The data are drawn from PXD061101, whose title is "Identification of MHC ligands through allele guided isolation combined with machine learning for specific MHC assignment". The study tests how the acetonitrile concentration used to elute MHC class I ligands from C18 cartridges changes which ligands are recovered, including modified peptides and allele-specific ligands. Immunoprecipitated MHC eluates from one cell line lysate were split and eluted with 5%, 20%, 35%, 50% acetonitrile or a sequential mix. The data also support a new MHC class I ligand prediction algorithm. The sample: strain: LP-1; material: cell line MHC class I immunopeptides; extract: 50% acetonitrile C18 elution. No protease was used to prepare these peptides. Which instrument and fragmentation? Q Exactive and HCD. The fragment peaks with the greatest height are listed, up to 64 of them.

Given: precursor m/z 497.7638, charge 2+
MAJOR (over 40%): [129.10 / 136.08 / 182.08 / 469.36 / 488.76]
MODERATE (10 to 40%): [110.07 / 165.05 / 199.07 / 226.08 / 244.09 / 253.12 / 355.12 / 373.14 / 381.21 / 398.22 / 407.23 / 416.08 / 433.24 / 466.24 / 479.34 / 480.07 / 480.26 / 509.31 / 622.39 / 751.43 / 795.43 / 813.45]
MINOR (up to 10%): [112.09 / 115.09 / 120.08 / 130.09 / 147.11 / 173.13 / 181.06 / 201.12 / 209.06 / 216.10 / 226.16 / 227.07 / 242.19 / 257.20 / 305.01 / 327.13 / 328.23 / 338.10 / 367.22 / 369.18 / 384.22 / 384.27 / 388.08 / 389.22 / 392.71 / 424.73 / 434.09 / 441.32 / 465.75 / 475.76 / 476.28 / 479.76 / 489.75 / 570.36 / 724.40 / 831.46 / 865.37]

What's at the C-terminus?
Tyrosine, written Y.

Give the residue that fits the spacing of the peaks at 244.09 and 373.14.
Gap: 129.05 | Match: glutamate (E) | Residue mass: 129.04

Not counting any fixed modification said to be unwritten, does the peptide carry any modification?
No, nothing to report.

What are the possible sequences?
ENELKKAY
Confidence: secure, 99%
Other candidates: none

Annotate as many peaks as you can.
182.08 is y1+ | 253.12 is y2+ | 381.21 is y3+ | 509.31 is y4+ | 622.39 is y5+ | 751.43 is y6+ | 433.24 is y7++ | 244.09 is b2+ | 373.14 is b3+ | 813.45 is b7+ | 407.23 is b7++ | 367.22 is y6-H2O++ | 424.73 is y7-NH3++ | 226.08 is b2-H2O+ | 227.07 is b2-NH3+ | 355.12 is b3-H2O+ | 724.40 is b6-H2O+ | 795.43 is b7-H2O+ | 398.22 is b7-H2O++ | 216.10 is a2+ | 488.76 is parent-H2O++ | 242.19 is internal LK | 257.20 is internal KK | 328.23 is internal KKA | 441.32 is internal LKKA | 136.08 is imm(Y)